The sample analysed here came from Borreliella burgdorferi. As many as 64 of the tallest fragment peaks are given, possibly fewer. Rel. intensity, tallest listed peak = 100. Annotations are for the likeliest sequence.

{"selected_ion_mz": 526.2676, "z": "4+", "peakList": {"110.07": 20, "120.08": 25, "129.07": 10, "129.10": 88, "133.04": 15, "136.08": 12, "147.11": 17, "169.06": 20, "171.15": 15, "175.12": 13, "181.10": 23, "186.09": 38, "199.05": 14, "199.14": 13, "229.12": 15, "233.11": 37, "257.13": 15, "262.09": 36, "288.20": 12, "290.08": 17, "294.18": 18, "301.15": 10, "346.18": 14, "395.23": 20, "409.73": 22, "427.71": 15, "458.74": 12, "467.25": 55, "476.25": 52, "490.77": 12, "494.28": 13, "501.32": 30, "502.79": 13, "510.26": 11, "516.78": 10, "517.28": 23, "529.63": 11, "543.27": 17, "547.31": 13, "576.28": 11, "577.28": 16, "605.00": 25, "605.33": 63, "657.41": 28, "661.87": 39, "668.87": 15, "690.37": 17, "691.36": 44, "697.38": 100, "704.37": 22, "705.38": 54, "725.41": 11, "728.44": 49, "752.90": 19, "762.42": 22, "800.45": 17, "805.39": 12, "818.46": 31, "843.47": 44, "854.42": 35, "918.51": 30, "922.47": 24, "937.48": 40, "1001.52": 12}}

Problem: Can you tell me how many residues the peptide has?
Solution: It contains 18 residues.

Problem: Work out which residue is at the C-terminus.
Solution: The residue is arginine (R).

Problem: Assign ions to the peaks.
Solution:
- 175.12: y1
- 288.20: y2
- 501.32: y4
- 657.41: y6
- 728.44: y7
- 843.47: y8
- 490.77: y9++
- 547.31: y10++
- 668.87: y12++
- 725.41: y13++
- 529.63: y14+++
- 605.00: y16+++
- 290.08: b2
- 133.04: a1
- 262.09: a2
- 494.28: internal HIKD
- 110.07: Imm-H

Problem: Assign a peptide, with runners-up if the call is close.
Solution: C(+57.02)EPEHIKDLHDAGVNVIR 0.99

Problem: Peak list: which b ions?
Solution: b2.

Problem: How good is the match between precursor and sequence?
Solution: The deviation from the calculated m/z of 526.2666 is +1.8 ppm.

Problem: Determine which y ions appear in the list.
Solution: y1, y2, y4, y6, y7, y8, y9, y10, y12, y13, y14 and y16.

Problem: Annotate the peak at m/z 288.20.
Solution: m/z 288.20 represents y2, namely the last 2 residues (IR), charge 1+.